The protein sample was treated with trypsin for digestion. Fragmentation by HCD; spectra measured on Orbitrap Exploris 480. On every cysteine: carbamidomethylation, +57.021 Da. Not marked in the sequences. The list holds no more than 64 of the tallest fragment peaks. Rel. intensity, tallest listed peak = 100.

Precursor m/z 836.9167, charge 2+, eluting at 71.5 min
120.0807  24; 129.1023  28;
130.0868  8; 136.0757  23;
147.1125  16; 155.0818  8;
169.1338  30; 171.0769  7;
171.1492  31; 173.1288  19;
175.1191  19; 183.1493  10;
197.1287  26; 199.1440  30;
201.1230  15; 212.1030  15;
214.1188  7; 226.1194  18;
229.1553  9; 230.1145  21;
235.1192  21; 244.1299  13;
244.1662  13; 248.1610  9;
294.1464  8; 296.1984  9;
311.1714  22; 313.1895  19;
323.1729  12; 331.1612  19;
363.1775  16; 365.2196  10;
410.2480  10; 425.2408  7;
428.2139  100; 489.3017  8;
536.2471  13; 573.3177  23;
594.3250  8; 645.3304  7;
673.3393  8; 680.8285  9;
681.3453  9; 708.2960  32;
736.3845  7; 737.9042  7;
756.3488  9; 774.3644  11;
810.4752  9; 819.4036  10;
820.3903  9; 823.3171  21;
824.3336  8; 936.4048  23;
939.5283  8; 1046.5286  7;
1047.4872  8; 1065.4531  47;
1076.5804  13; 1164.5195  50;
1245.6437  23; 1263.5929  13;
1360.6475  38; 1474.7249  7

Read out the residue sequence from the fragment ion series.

Precursor neutral mass is 1671.819 Da (m/z 836.9167, charge state 2+).

y ladder from the C-terminus, baseline water + proton = 19.018:
y1 175.1191: +156.1013 = R
y 536.2471: +361.1280 = a gap, not read here
y 708.2960: +172.0489 = a gap, perhaps D + G
y 823.3171: +115.0211 = D
y 936.4048: +113.0877 = L/I
y 1065.4531: +129.0483 = E
y 1164.5195: +99.0664 = V
y 1263.5929: +99.0734 = V
y 1360.6475: +97.0546 = P
Spacing between the final y ion and MH+: 312.18 = a gap, not read here

b series, N-terminal residue first, counted from a proton (1.007):
b2 199.1440: +198.1367 = a gap consistent with V + V
b3 313.1895: +114.0455 = N
b4 410.2480: +97.0585 = P

Combined: [gap 198.1367]NPVVELD[gap 172.0489][gap 361.1280]R. These steps give only the mass of each gap. I and L are not distinguished.

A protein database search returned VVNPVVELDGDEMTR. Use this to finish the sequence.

198.1367 = VV (calculated 198.137)
172.0489 = GD (calculated 172.048)
361.1280 = EMT (calculated 361.131)
Its calculated mass is 1671.814 Da, and the precursor gives 1671.819.

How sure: near certain, 99%
Peak labels: 175.12 is y1; 536.25 is y4; 708.30 is y6; 823.32 is y7; 936.40 is y8; 1065.45 is y9; 1164.52 is y10; 1263.59 is y11; 1360.65 is y12; 680.83 is y12 2+; 199.14 is b2; 313.19 is b3; 410.25 is b4; 171.15 is a2; 296.20 is int(PVV); 311.17 is int(VNP); 425.24 is int(PVVE)